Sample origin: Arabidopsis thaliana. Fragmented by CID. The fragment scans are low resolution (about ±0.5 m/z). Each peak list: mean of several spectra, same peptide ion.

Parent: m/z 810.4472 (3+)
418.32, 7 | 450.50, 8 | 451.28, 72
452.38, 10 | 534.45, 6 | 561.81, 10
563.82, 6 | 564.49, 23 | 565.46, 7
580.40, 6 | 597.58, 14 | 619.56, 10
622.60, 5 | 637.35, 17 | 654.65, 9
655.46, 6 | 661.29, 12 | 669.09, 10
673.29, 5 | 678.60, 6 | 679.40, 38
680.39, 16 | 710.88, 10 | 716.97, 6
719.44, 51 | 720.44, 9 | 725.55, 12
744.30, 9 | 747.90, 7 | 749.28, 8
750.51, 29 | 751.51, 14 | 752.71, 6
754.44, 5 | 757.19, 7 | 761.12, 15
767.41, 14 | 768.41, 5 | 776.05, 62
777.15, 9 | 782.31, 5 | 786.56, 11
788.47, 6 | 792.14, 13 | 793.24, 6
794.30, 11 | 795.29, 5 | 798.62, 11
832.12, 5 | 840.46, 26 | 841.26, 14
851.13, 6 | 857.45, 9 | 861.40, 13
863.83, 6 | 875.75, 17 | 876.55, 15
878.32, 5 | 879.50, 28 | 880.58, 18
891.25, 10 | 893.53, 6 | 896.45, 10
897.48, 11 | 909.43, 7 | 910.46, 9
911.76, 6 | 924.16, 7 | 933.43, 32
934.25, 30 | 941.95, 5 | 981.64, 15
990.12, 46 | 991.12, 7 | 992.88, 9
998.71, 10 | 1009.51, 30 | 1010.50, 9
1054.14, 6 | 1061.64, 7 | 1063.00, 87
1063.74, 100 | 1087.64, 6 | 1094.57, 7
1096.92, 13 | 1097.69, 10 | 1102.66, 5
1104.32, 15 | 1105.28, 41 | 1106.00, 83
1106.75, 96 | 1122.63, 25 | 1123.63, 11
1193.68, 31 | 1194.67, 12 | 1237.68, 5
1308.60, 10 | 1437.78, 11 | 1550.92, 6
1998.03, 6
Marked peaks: {"b1": 418.32, "y1": 451.28, "y1 13C": 452.38, "b7^2+ or y7^2+": 561.81, "y2": 564.49, "y2 13C": 565.46, "b8^2+": 597.58, "y9^2+ or b9^2+": 654.65, "y3": 679.40, "b10^2+": 719.44, "y4": 750.51, "y4 13C": 751.51, "b4 or y11^2+": 767.41, "b11^2+": 776.05, "b12^2+": 840.46, "y5-H2O": 861.40, "y13^2+": 875.75, "y5": 879.50, "y5 13C": 880.58, "b5": 896.45, "b14^2+": 933.43, "b15^2+": 990.12, "b6": 1009.51, "b6 13C": 1010.50, "b7": 1122.63, "b7 13C": 1123.63, "b8": 1193.68, "b8 13C": 1194.67, "b9": 1308.60, "b10": 1437.78, "b11": 1550.92}
Proposed sequence: (+304.21)-LDFSEILADEIEADLK(+304.21)
Estimated probability: 99%
Other candidates: nothing close
Modifications: an iTRAQ 8-plex tag on the N-terminus and an iTRAQ 8-plex tag on K16
Residues the ladder does not order: D2-F3, S4-E5